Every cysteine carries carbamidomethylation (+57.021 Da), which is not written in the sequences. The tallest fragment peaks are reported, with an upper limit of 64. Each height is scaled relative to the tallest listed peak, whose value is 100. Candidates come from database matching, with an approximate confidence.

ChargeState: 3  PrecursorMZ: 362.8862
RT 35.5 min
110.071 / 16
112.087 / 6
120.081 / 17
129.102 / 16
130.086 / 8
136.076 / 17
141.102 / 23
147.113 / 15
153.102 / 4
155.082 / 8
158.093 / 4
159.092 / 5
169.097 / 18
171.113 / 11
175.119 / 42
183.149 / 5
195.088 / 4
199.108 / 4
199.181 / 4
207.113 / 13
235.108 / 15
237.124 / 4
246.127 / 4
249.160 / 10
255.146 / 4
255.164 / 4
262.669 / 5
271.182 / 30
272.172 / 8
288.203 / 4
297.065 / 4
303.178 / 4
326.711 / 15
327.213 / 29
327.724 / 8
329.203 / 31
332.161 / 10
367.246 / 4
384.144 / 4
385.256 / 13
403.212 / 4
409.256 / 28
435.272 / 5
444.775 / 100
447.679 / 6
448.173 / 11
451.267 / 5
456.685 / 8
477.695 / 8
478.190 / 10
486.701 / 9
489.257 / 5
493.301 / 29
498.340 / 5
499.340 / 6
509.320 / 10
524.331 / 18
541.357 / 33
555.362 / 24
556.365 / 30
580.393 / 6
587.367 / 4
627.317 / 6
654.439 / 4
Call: TPAYIPIRR
Conf.: 0.99
Modified residues: none | Calculated monoisotopic mass: 1085.6346 Da | Intensity explained: 55% | Cleavages seen: 6 of 8 | Observed mass: 1085.637 Da | Order not shown by the fragments: P6-R8
Fragment assignments:
y7 2+ 444.775
y1 175.119
y4 541.357
y8 3+ 329.203
y4 2+ 271.182
y8 2+ 493.301
y6 2+ 409.256
int(PA-CO) 141.102
int(PA) 169.097
y4-NH3 524.331
Imm-Y 136.076
int(AY) 235.108
int(AY-CO) 207.113
a2 171.113
int(PAY) 332.161
y5 2+ 327.724
Imm-R-NH3 112.087
y4-NH3 2+ 262.669
int(PIR) 367.246
b2 199.108
y1-NH3 158.093
y5 654.439

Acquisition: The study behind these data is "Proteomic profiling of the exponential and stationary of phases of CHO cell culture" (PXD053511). The biological source of the sample is Cricetulus griseus. Digestion was done with trypsin. Fragmentation: HCD; instrument: Orbitrap Eclipse.